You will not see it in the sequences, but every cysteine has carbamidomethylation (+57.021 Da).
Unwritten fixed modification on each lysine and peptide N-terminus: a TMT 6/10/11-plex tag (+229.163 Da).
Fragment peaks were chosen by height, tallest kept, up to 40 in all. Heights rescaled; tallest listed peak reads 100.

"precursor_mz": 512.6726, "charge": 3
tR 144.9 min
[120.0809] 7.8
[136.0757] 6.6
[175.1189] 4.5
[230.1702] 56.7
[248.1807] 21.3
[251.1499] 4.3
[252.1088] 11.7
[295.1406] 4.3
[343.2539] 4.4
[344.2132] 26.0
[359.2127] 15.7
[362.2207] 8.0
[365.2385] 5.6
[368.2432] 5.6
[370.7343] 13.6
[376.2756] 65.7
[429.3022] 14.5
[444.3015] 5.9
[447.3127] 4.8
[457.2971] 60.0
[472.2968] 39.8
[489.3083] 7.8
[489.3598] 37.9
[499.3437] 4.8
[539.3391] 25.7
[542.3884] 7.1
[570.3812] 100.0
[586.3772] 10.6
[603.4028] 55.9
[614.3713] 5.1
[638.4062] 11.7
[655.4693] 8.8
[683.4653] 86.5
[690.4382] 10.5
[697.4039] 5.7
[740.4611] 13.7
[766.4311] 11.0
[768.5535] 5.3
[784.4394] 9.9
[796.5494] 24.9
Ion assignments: 376.2756 (y1 +K), 489.3598 (y2 +L), 603.4028 (y3 +N), 740.4611 (y4 +H), 370.7343 (y4²⁺), 344.2132 (b1 +N), 457.2971 (b2 +L), 570.3812 (b3 +L), 683.4653 (b4 +L), 796.5494 (b5 +I), 586.3772 (y3-NH3), 362.2207 (y4-NH3²⁺), 429.3022 (a2), 542.3884 (a3), 655.4693 (a4), 768.5535 (a5), 251.1499 (internal IH), 252.1088 (internal HN), 230.1702 (tag ion)
Ranking:
1. NLLLIHNLK | 99%
Chemical formula: C66[13C]8H128N16[15N]2O16
Calculated mass: 1534.9965 Da
Matched intensity: 74%
Bond coverage: 8 of 8
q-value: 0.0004

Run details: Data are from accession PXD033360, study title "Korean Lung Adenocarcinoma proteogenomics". Organism of origin: Homo sapiens. Conditions of this sample: material: lung tissue; clinical group: never-smoker lung adenocarcinoma without EGFR or ALK alteration; extract: tryptic peptides, high-pH reversed-phase fraction, global proteome; fraction: 8. Digested with trypsin. Setup: Q Exactive, HCD.